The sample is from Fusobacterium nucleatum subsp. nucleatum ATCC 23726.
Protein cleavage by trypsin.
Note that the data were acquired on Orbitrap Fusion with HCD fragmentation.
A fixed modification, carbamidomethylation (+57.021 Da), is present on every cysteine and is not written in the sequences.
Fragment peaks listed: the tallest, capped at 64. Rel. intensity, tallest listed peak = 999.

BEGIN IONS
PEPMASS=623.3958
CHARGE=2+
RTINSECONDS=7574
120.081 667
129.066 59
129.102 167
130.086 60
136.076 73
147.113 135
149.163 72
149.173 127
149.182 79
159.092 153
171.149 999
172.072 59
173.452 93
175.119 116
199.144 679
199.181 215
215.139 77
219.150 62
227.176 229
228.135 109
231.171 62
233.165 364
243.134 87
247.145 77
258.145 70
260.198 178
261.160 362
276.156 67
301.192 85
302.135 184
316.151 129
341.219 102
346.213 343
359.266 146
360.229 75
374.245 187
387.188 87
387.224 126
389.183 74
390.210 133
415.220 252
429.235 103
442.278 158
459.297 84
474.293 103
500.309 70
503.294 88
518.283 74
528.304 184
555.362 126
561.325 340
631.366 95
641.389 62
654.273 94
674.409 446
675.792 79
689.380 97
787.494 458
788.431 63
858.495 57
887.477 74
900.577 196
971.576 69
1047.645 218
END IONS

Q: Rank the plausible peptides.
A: VVFLIISDVLK (confidence 0.99)

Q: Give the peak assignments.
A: y1 = 147.113, y2 = 260.198, y3 = 359.266, y4 = 474.293, y5 = 561.325, y6 = 674.409, y7 = 787.494, y8 = 900.577, y9 = 1047.645, b2 = 199.144, b3 = 346.213, b4 = 459.297, y1-H2O = 129.102, y1-NH3 = 130.086, y8-NH3 2+ = 442.278, a2 = 171.149, internal-LI-CO = 199.181, internal-VF-CO = 219.150, internal-LI = 227.176, internal-FL-CO = 233.165, internal-VF = 247.145, internal-FL = 261.160, internal-SDV = 302.135, internal-ISD = 316.151, internal-VFL = 360.229, internal-FLI = 374.245, internal-ISDV = 415.220, internal-IISD = 429.235, immonium F = 120.081

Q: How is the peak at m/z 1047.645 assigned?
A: Peak m/z 1047.645 -> y9: the last 9 residues (FLIISDVLK), charge 1+.